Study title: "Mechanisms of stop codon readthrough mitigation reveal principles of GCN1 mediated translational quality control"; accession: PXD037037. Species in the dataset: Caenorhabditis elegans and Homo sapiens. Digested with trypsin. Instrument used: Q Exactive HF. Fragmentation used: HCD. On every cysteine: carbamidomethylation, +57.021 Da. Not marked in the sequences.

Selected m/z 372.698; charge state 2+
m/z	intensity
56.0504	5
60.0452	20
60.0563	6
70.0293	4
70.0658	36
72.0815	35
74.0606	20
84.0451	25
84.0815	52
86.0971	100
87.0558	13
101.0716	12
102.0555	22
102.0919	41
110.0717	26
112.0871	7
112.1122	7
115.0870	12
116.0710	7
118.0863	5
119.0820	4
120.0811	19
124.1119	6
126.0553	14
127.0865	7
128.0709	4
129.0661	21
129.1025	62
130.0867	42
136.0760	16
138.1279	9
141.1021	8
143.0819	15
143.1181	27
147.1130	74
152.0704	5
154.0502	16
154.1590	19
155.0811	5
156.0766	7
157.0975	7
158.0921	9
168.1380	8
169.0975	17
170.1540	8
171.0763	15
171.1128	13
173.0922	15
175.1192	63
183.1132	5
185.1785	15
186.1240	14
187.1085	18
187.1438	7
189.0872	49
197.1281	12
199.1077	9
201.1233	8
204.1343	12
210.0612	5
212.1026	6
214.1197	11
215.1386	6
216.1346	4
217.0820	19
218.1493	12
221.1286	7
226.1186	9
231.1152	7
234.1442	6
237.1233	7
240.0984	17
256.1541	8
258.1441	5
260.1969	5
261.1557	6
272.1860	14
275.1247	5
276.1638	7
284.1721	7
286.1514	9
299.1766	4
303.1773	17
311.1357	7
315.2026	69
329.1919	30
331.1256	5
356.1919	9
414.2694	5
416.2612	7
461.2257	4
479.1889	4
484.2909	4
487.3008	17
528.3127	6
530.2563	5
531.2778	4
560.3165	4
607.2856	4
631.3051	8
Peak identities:
y1: 147.11
y2: 218.15
y3: 315.20
y4: 414.27
y5: 528.31
b2: 217.08
b3: 331.13
y1-H2O: 129.10
y1-NH3: 130.09
y2-NH3: 201.12
a1: 60.05
a2: 189.09
Imm-P: 70.07
Imm-V: 72.08
Imm-E-H2O: 84.05
Imm-K-NH3: 84.08
Imm-N: 87.06
Imm-E: 102.06
Interpretation: SENVPAK
Reliability: 95%
Not ruled out: nothing close
Modified residues: none
Elemental formula: C31H53N9O12
Calculated monoisotopic mass: 743.3814 Da
Backbone bonds with an ion: 5 of 6
Observed mass: 743.381 Da
Stretches of unproven order: S1-E2